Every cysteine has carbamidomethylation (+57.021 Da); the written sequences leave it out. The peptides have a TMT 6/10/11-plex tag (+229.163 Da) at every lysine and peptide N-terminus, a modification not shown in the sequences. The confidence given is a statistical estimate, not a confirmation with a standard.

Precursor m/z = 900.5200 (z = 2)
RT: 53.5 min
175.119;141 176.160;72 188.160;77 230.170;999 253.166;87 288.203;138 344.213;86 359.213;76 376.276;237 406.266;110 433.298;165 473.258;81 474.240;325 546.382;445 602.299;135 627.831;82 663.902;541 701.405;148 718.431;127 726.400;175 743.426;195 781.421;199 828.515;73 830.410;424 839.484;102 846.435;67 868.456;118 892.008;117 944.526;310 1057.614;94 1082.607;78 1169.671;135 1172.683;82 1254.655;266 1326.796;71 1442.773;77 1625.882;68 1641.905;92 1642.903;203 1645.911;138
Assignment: EDLRLPEGDLGK
Conf.: high
Runners-up: nothing close
Mods: only the fixed ones; Theoretical neutral mass: 1799.0195 Da; Precursor mass error: +3.3 ppm; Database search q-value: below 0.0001; Taxon: Mus musculus; Order not shown by the fragments: L3-R4, P6-E7, G8-D9
Matched peaks:
175.119;141[?] 176.160;72[?] 188.160;77[?] 230.170;999[whole tag] 253.166;87[?] 288.203;138[?] 344.213;86[?] 359.213;76[b(1)] 376.276;237[y(1)] 406.266;110[?] 433.298;165[y(2)] 473.258;81[?] 474.240;325[b(2)] 546.382;445[y(3)] 602.299;135[?] 627.831;82[b(9)++] 663.902;541[y(10)++] 701.405;148[y(5)-NH3] 718.431;127[y(5)] 726.400;175[b(4)-NH3] 743.426;195[b(4)] 781.421;199[?] 828.515;73[?] 830.410;424[?] 839.484;102[b(5)-NH3] 846.435;67[?] 868.456;118[?] 892.008;117[prec-NH3++] 944.526;310[y(7)] 1057.614;94[y(8)] 1082.607;78[b(7)] 1169.671;135[?] 1172.683;82[?] 1254.655;266[b(9)] 1326.796;71[y(10)] 1442.773;77[?] 1625.882;68[?] 1641.905;92[?] 1642.903;203[?] 1645.911;138[?]

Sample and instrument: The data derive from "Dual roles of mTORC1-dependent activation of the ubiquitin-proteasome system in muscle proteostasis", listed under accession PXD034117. The sample is from Mus musculus. Experimental condition: material: skeletal muscle. Digestion of the proteins employed trypsin. The experiment used Q Exactive HF as its mass spectrometer.